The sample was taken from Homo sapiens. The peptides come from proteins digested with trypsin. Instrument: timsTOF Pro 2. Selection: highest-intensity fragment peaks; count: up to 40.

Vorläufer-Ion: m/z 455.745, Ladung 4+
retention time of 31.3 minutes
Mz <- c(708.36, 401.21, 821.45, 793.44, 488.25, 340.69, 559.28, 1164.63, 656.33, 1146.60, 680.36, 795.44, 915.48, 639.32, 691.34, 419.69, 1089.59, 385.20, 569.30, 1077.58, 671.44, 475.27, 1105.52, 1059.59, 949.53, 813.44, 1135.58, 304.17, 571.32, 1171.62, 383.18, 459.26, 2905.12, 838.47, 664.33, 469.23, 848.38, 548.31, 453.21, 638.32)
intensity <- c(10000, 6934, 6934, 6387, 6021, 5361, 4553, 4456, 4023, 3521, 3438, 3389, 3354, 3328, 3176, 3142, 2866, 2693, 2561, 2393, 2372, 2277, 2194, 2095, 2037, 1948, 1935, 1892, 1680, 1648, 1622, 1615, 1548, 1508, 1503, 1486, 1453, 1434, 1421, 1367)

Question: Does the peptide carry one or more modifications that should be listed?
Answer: No, there is none to report.

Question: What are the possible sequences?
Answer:
* IRDWHLKQSPASPER (very high)

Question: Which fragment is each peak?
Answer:
401.21 → y3
488.25 → y4
559.28 → y5
656.33 → y6
708.36 → b5
821.45 → b6
949.53 → b7
475.27 → b7^2
1077.58 → b8
1164.63 → b9
638.32 → y6-H2O
691.34 → b5-NH3
1059.59 → b8-H2O
1146.60 → b9-H2O
680.36 → a5
793.44 → a6

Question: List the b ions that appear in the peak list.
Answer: b5, b6, b7, b8 and b9.